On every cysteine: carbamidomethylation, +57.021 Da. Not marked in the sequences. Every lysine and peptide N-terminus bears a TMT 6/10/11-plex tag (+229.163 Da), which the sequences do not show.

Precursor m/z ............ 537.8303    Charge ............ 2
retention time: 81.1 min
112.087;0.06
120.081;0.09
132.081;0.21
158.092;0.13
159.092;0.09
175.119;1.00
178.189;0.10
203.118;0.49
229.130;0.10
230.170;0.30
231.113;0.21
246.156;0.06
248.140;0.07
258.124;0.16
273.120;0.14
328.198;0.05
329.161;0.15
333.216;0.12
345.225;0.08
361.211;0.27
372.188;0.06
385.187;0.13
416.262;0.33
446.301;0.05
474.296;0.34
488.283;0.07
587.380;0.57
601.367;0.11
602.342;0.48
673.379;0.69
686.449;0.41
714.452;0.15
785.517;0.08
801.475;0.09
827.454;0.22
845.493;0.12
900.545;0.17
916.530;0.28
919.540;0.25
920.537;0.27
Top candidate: MILVVDR - 0.99
Modified residues: only the fixed ones | Bond coverage: 6 of 6 | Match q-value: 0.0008 | Residues the ladder does not order: none
Fragment annotation: 112.087 (immonium R-17), 158.092 (y1-17), 175.119 (y1), 230.170 (tag ion), 273.120 (y2-17), 333.216 (a1), 361.211 (b1), 372.188 (y3-17), 446.301 (a2), 474.296 (b2), 488.283 (y4), 587.380 (b3), 601.367 (y5), 686.449 (b4), 714.452 (y6), 785.517 (b5), 900.545 (b6)

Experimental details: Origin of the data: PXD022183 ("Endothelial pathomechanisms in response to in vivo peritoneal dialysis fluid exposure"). Sample: Homo sapiens. The study examines how exposure to conventional glucose-based peritoneal dialysis fluid changes the proteome of peritoneal vascular endothelium. Omental arterioles were micro-dissected from biopsies of children on peritoneal dialysis and of age-matched controls with normal renal function, then compared by TMT multiplexed proteomics; a parallel in vitro endothelial cell model tested dialysis fluid with and without alanyl-glutamine. Enzymatic digestion was performed using trypsin. MS/MS on Q Exactive, fragmentation by HCD.